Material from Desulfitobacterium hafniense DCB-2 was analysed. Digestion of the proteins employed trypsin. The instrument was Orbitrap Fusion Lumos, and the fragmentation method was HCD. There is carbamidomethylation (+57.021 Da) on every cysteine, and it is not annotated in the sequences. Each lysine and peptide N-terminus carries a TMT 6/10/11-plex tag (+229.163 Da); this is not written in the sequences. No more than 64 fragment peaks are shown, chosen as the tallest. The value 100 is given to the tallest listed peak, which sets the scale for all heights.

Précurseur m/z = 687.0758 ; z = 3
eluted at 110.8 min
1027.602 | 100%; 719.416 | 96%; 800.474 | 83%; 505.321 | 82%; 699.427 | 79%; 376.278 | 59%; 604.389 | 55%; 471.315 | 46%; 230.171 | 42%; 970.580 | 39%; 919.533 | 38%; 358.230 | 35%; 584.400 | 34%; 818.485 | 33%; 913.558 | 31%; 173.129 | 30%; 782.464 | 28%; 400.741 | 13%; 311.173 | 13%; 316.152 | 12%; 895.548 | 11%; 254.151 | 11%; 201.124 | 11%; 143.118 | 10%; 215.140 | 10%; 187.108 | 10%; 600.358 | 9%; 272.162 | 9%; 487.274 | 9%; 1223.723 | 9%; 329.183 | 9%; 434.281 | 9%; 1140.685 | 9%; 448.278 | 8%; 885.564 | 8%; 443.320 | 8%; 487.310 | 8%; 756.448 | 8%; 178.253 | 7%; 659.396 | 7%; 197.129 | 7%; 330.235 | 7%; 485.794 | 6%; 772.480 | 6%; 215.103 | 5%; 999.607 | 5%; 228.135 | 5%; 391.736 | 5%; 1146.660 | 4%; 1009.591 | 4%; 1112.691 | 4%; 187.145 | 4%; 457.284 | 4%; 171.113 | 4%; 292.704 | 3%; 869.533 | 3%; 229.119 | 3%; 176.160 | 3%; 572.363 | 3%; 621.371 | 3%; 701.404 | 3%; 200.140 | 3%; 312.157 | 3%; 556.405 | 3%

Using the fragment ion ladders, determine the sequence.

The neutral mass calculated from the precursor m/z 687.0758 and charge 3+ is 2058.206 Da.

y ions, from the C-terminus, starting at water plus a proton (19.018):
y1 376.278: +357.260 = K(+229.16)
y2 505.321: +129.043 = E
y3 604.389: +99.068 = V
y4 719.416: +115.027 = D
y5 818.485: +99.069 = V
y6 919.533: +101.048 = T
y? 1146.660: +227.127 = a gap that fits A + R, or L/I + N, or Q + V (order open)
The last y ion falls 912.55 short of MH+, which corresponds to a gap (residues unknown)

b series | from N-terminus | start H+ (1.007):
b1 358.230: +357.223 = Q with the terminal +229.16
b2 471.315: +113.085 = L/I
b3 584.400: +113.085 = L/I
b4 699.427: +115.027 = D
b5 800.474: +101.047 = T
b6 913.558: +113.084 = L/I
b7 970.580: +57.022 = G
b8 1027.602: +57.022 = G
b9 1140.685: +113.083 = L/I

Matched peptide: QIIDTLGGITVDVEK. Calculated mass: 2058.198 Da. The ladders do not distinguish L from I.

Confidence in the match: confident, 99%
Identified fragments: {"1027.602": "b8", "719.416": "y4", "800.474": "b5", "505.321": "y2", "699.427": "b4", "376.278": "y1", "604.389": "y3", "471.315": "b2", "230.171": "tag ion", "970.580": "b7", "919.533": "y6", "358.230": "b1", "584.400": "b3", "818.485": "y5", "913.558": "b6", "173.129": "int(TV-CO)", "782.464": "b5-H2O", "400.741": "y5-H2O²⁺", "316.152": "int(TVD)", "895.548": "b6-H2O", "254.151": "int(TLG-H2O)", "201.124": "int(TV)", "143.118": "int(LG-CO)", "215.140": "int(TL)", "187.108": "int(VD-CO)", "272.162": "int(TLG)", "1223.723": "b10-H2O", "329.183": "int(TLGG)", "1140.685": "b9", "885.564": "a6", "443.320": "a2", "487.310": "y2-H2O", "197.129": "int(TL-H2O)", "330.235": "a1", "772.480": "a5", "215.103": "int(VD)", "999.607": "a8", "228.135": "int(LGG)", "1146.660": "y9", "1009.591": "b8-H2O", "1112.691": "a9", "187.145": "int(TL-CO)", "171.113": "int(LG)", "229.119": "int(ID)", "621.371": "y10-H2O²⁺", "701.404": "y4-H2O", "556.405": "a3"}